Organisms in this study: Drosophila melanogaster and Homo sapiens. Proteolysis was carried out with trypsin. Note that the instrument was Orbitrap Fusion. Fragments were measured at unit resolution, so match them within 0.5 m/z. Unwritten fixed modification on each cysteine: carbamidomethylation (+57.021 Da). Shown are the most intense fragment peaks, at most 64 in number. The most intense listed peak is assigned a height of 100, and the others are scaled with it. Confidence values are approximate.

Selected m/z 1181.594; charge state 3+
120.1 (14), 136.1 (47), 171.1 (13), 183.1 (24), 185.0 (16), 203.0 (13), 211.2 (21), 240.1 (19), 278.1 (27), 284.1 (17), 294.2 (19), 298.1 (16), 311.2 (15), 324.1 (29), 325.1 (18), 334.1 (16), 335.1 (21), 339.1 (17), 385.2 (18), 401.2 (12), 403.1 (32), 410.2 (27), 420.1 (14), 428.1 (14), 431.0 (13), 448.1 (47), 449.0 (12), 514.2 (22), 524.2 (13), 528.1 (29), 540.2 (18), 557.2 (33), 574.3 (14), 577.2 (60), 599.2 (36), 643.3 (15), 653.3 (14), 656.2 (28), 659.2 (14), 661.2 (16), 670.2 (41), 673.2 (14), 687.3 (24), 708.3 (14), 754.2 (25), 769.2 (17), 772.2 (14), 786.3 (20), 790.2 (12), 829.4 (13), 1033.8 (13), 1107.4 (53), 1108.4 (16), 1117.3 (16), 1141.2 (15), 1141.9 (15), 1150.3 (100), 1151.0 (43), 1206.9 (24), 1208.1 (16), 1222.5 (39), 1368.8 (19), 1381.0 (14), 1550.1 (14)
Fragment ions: 120.1 immonium F, 185.0 b2-H2O, 203.0 b2, 294.2 y2-H2O, 298.1 b3-H2O, 385.2 b4-H2O, 403.1 b4, 514.2 y9²⁺, 540.2 y4, 653.3 y5, 754.2 y6, 1141.2 y21-H2O²⁺, 1150.3 y21²⁺, 1206.9 y22²⁺
Likeliest peptide: TTLSFEEPILLPDSSSIELVNETAAMTINNHR
Reliability: fairly confident
Bond coverage: 8 of 31 | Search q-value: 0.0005 | Protein's organism: Drosophila melanogaster | Order taken from the database: L3-S4, F5-L10, P12-T23, A24-M26, N29-R32